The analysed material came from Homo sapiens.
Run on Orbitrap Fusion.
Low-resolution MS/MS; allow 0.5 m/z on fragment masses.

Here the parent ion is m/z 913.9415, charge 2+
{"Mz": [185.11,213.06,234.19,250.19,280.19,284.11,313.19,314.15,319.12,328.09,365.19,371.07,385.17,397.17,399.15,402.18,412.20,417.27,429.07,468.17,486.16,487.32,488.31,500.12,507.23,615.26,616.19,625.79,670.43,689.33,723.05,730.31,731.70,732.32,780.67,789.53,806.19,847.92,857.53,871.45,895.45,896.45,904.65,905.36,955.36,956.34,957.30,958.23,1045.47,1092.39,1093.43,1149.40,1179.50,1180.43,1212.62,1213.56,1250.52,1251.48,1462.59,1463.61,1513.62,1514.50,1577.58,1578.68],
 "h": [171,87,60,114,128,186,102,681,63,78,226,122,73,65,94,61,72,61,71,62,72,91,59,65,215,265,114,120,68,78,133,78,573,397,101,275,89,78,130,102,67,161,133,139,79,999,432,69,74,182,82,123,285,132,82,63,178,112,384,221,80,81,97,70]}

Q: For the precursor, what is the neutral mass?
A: 1825.868 Da, which is the difference m/z − 1.00728 multiplied by 2.

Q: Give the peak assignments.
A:
y1 +R[+10.0083]	185.11
y2 +E	314.15
y3 +D	429.07
y4 +W	615.26
y5 +D	730.31
y7 +PE	956.34
y8 +K[+8.0142]	1092.39
y9 +S	1179.50
y10 +A	1250.52
y10++	625.79
y12 +PD	1462.59
y12++	731.70
y13 +D	1577.58
y13++	789.53
y14++ +K[+8.0142]	857.53
b2 +IK[+8.0142]	250.19
b3 +D	365.19
b8	871.45
b11 +PED	1212.62
b13 +WD	1513.62
y3-NH3	412.20
y4 13C	616.19
y7 13C	957.30
y8 13C	1093.43
y9 13C	1180.43
b11 13C	1213.56
y10 13C	1251.48
y12 13C	1463.61
b13 13C	1514.50
y13 13C	1578.68

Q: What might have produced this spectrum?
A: IK[+8.0142]DPDASK[+8.0142]PEDWDER[+10.0083]
How sure: 0.99

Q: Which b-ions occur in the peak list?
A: b2, b3, b8, b11 and b13.

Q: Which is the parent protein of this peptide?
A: Calreticulin (CALR, P27797), residues 208 to 222.

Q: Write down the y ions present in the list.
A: y1, y2, y3, y4, y5, y7, y8, y9, y10, y12, y13 and y14.